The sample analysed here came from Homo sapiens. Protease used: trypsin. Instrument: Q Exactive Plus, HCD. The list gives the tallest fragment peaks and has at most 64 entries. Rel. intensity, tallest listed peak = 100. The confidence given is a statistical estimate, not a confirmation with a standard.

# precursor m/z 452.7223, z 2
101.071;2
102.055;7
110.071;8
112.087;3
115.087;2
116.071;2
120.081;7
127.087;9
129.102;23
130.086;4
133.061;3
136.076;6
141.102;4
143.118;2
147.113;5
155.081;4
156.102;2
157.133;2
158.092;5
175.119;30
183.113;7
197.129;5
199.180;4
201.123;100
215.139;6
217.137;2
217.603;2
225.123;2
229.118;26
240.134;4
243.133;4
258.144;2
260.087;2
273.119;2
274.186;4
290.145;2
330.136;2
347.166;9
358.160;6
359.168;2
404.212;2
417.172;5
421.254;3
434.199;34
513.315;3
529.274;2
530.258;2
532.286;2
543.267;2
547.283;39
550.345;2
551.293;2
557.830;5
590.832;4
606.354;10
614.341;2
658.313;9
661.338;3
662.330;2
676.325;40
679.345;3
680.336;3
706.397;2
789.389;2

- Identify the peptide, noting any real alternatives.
  1) DLELSGDR (confidence 0.99)

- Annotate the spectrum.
  102.055 [imm E], 112.087 [imm R-17], 158.092 [y1-17], 175.119 [y1], 201.123 [a2], 215.139 [int. LE-28], 217.603 [y4(2+)], 225.123 [int. LE-18], 229.118 [b2], 240.134 [int. LSG-18], 243.133 [int. LE], 258.144 [int. LSG], 260.087 [int. SGD], 273.119 [y2-17], 290.145 [y2], 347.166 [y3], 358.160 [b3], 417.172 [y4-17], 434.199 [y4], 529.274 [y5-18], 530.258 [y5-17], 547.283 [y5], 658.313 [y6-18], 676.325 [y6]

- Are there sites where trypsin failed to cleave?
  Zero.

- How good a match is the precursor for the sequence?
  The calculated m/z is 452.7222, so the error is +0.3 ppm.

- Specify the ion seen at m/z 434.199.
  The signal at m/z 434.199 corresponds to y4, namely the last 4 residues (SGDR), charge 1+.